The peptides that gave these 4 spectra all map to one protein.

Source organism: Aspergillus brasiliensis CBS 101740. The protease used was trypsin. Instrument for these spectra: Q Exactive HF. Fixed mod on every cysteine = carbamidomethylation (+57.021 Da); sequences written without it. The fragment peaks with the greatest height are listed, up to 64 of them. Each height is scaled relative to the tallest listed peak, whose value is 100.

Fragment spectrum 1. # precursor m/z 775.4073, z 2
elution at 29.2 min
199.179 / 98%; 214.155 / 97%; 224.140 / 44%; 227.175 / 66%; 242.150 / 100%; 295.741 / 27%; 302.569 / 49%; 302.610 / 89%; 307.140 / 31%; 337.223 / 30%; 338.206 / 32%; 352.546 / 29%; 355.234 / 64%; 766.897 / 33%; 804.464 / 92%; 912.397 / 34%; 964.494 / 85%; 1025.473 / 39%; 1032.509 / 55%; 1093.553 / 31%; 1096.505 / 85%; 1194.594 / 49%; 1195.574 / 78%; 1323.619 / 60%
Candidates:
1. QLIVALNKM(+15.99)DTCK	0.99
Ion assignments: 307.14 (y_2), 912.40 (y_7), 1025.47 (y_8), 1096.51 (y_9), 1195.57 (y_10), 242.15 (b_2), 355.23 (b_3), 1032.51 (y_9-CH4SO), 224.14 (b_2-H2O), 337.22 (b_3-H2O), 338.21 (b_3-NH3), 214.16 (a_2), 766.90 (precursor-NH3^2+), 199.18 (internal LI-CO), 227.18 (internal LI)

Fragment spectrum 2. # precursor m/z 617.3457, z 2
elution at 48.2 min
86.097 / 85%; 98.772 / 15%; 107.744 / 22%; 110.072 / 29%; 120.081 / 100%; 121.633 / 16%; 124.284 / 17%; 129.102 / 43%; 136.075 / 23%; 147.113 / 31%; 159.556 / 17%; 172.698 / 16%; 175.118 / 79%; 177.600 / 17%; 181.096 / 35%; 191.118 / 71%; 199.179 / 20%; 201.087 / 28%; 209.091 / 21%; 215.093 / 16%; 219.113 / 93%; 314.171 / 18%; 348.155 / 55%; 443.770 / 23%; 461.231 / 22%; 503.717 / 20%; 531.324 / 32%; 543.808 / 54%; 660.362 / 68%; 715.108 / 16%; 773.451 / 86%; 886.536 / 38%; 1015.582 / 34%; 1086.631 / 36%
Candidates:
1. FAELLEKIDR	0.99
Ion assignments: 175.12 (y_1), 531.32 (y_4), 660.36 (y_5), 773.45 (y_6), 886.54 (y_7), 443.77 (y_7^2+), 1015.58 (y_8), 543.81 (y_9^2+), 219.11 (b_2), 348.16 (b_3), 461.23 (b_4), 191.12 (a_2), 201.09 (internal AE), 314.17 (internal AEL), 86.10 (immonium L/I), 120.08 (immonium F)

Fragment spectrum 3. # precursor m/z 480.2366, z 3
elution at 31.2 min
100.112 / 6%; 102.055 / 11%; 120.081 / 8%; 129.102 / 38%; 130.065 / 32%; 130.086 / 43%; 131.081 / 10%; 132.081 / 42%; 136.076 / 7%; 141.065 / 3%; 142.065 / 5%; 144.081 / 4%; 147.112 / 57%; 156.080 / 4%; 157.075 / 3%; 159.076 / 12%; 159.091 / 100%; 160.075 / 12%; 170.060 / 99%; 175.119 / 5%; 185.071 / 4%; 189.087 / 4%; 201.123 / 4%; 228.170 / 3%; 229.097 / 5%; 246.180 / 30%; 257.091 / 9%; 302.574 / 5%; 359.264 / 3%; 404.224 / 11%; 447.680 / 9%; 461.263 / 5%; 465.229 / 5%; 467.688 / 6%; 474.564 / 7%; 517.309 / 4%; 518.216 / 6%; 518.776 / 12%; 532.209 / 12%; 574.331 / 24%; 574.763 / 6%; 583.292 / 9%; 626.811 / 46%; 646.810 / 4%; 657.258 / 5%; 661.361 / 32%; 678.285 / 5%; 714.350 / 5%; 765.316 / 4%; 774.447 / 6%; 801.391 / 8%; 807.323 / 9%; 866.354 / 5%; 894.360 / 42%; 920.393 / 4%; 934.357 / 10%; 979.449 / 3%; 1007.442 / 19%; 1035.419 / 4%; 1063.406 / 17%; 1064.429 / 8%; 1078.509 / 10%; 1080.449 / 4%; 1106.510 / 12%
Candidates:
1. WSEDRYNEIVK	0.99
Ion assignments: 147.11 (y_1), 246.18 (y_2), 359.26 (y_3), 461.26 (y_7^2+), 518.78 (y_8^2+), 583.29 (y_9^2+), 626.81 (y_10^2+), 1080.45 (b_8), 646.81 (b_10^2+), 129.10 (y_1-H2O), 130.09 (y_1-NH3), 228.17 (y_2-H2O), 657.26 (b_5-NH3), 934.36 (b_7-NH3), 467.69 (b_7-NH3^2+), 1063.41 (b_8-NH3), 532.21 (b_8-NH3^2+), 474.56 (precursor-NH3^3+), 102.06 (immonium E), 136.08 (immonium Y), 159.09 (immonium W)

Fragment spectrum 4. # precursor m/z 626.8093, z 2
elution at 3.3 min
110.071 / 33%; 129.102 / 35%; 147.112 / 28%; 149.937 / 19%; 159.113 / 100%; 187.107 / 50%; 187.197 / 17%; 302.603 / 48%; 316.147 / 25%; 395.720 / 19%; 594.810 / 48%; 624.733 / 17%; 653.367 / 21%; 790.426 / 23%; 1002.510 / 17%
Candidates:
1. SVEM(+15.99)HHQQLK	0.99
Ion assignments: 147.11 (y_1), 653.37 (y_5), 790.43 (y_6), 395.72 (y_6^2+), 187.11 (b_2), 316.15 (b_3), 129.10 (y_1-H2O), 1002.51 (y_8-CH4SO), 159.11 (a_2), 594.81 (precursor-CH4SO^2+), 110.07 (immonium H)

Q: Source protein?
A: Elongation factor 1-alpha (ASPBRDRAFT_180763, A0A1L9UG37).

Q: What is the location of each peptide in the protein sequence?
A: QLIVALNKMDTCK (148-160), WSEDRYNEIVK (161-171), SVEMHHQQLK (290-299), FAELLEKIDR (371-380).

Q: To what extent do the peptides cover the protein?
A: Out of 460 residues, 44; that is 10%.